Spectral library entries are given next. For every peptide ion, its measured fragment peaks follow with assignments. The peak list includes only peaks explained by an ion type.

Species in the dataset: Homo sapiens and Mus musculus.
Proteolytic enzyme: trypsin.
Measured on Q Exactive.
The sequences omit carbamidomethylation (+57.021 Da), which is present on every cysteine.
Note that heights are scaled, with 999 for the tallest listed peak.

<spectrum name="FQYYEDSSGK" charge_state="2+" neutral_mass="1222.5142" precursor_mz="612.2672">
<m_z>101.07 102.06 120.08 129.10 130.09 136.08 147.11 204.13 259.11 276.13 291.17 378.20 493.23 529.73 604.26 622.27 785.33 948.39</m_z>
<height>76 56 999 142 43 175 77 64 144 320 179 125 105 50 38 126 207 487</height>
<annotation>"imm Q" "imm E" "imm F" "y1-H2O" "y1-NH3" "imm Y" "y1" "y2" "b2-NH3" "b2" "y3" "y4" "y5" "y9-H2O^2+" "y6-H2O" "y6" "y7" "y8"</annotation>
</spectrum>
Probability: 0.99

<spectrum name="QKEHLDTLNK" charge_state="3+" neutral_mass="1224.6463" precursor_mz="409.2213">
<m_z>120.08 129.10 130.09 131.08 147.11 244.13 257.16 261.15 374.24 703.40 751.37</m_z>
<height>447 999 346 425 415 72 78 273 272 137 102</height>
<annotation>"b2-H2O^2+" "y1-H2O" "y1-NH3" "y2^2+" "y1" "y2-NH3" "b2" "y2" "y3" "y6" "b6"</annotation>
</spectrum>
Probability: 0.99

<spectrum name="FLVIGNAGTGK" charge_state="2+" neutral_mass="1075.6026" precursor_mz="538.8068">
<m_z>120.08 129.10 130.09 131.08 143.12 147.11 159.08 171.11 185.16 213.16 216.10 233.16 243.11 261.16 305.18 362.20 416.22 433.24 530.26 604.30 717.38 816.46</m_z>
<height>999 361 157 57 190 172 40 58 235 64 215 646 47 572 43 71 43 62 64 421 297 325</height>
<annotation>"imm F" "y1-H2O" "y1-NH3" "internal-GT-CO" "internal-IG-CO" "y1" "internal-GT" "internal-IG" "internal-LV-CO" "internal-LV" "internal-GTG" "a2" "internal-GNA" "b2" "y3" "y4" "y5-NH3" "y5" "y6-NH3" "y7" "y8" "y9"</annotation>
</spectrum>
Probability: 0.99

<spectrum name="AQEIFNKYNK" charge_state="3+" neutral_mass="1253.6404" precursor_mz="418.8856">
<m_z>120.08 129.10 130.09 136.07 147.11 183.07 200.10 244.13 261.15 398.70 406.21 407.22 424.22 463.76 519.27 534.30 552.31 649.33 666.36 813.43</m_z>
<height>696 999 325 934 380 295 194 80 187 63 116 227 267 95 198 65 82 67 321 220</height>
<annotation>"imm F" "y1-H2O" "y1-NH3" "imm Y" "y1" "b2-NH3" "b2" "y2-NH3" "y2" "y6-NH3^2+" "y3-H2O" "y6^2+" "y3" "y7^2+" "y8-H2O^2+" "y4-H2O" "y4" "y5-NH3" "y5" "y6"</annotation>
</spectrum>
Probability: 0.99